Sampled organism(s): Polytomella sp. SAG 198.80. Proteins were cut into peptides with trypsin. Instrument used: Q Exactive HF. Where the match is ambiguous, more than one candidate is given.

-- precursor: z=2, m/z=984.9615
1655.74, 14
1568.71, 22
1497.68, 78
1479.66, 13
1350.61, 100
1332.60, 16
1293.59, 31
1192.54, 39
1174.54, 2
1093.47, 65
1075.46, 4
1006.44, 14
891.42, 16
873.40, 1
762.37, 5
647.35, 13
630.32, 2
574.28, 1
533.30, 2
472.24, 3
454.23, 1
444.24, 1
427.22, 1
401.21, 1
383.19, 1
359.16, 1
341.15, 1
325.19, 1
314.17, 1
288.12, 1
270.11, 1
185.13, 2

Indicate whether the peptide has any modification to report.
No, none.

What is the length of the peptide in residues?
Residue count: 19.

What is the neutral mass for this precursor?
1967.908 Da, i.e. (m/z − 1.00728) × 2.

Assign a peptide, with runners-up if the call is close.
LAESAFGTVSDEDNSTAVR, probability 99%

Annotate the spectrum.
  185.13 b2
  314.17 b3
  359.16 internal AESA
  383.19 b4-H2O
  444.24 a5
  454.23 b5-H2O
  472.24 b5
  533.30 y5
  630.32 y6-NH3
  647.35 y6
  762.37 y7
  873.40 y8-H2O
  891.42 y8
  1006.44 y9
  1075.46 y10-H2O
  1093.47 y10
  1174.54 y11-H2O
  1192.54 y11
  1293.59 y12
  1332.60 y13-H2O
  1350.61 y13
  1479.66 y14-H2O
  1497.68 y14
  1568.71 y15
  1655.74 y16

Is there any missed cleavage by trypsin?
There are none.

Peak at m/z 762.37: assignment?
Assignment for m/z 762.37: y7, i.e. the last 7 residues (DNSTAVR), charge 1+.

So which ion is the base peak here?
The ion y13 gives the peak at m/z 1350.61; it corresponds to the last 13 residues (GTVSDEDNSTAVR), charge 1+.